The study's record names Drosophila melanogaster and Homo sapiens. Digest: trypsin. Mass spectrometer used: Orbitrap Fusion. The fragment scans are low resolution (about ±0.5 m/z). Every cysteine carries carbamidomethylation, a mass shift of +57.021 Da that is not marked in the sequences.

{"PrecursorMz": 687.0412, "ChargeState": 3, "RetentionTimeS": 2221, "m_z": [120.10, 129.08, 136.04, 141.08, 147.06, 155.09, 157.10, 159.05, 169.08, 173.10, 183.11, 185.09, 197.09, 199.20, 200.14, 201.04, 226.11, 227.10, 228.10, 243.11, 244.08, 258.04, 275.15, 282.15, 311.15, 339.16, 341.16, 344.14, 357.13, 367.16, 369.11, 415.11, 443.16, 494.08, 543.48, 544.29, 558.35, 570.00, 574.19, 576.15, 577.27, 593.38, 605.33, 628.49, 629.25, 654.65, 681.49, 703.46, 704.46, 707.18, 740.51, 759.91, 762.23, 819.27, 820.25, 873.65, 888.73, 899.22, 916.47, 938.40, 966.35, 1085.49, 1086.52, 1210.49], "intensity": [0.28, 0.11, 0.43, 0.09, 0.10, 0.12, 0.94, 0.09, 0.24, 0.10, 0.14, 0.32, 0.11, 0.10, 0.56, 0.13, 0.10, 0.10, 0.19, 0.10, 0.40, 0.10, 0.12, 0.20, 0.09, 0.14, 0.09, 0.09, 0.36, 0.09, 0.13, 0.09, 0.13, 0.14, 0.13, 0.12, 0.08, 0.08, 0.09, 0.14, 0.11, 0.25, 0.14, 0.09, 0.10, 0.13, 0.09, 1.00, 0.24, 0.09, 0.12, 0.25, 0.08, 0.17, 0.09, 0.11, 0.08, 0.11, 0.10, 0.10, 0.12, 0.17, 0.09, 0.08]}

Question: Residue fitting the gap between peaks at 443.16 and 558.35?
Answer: The two peaks differ by 115.19; this matches aspartate (D), residue mass 115.03.

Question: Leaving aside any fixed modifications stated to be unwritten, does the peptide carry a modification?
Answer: No, none.

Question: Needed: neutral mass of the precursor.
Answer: 2058.102 Da [(m/z − 1.00728) × 3].

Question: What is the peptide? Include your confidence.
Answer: AIENLLPVFEDFLDKAPK (99%)

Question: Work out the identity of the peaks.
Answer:
| m/z | ion |
|---|---|
| 703.46 | y12^2 |
| 157.10 | a2 |
| 244.08 | y2 |
| 185.09 | b2 |
| 120.10 | F immonium |
| 759.91 | y13^2 |
| 605.33 | y10^2 |
| 443.16 | y4 |
| 873.65 | y15^2 |
| 129.08 | y1-18 |
| 226.11 | y2-18 |
| 147.06 | y1 |
| 916.47 | y8-17 |
| 938.40 | y16^2 |
| 558.35 | y5 |

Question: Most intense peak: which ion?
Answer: m/z 703.46, ion y12^2, the last 12 residues (PVFEDFLDKAPK), charge 2+.

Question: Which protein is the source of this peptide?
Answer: Lethal (3) 80Fj, isoform A (l(3)80Fj, Q7PLL6, Drosophila melanogaster), residues 1249 to 1266.

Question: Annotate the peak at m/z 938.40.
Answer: Assignment for m/z 938.40: y16^2, i.e. the last 16 residues (ENLLPVFEDFLDKAPK), charge 2+.

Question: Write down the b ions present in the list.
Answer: b2.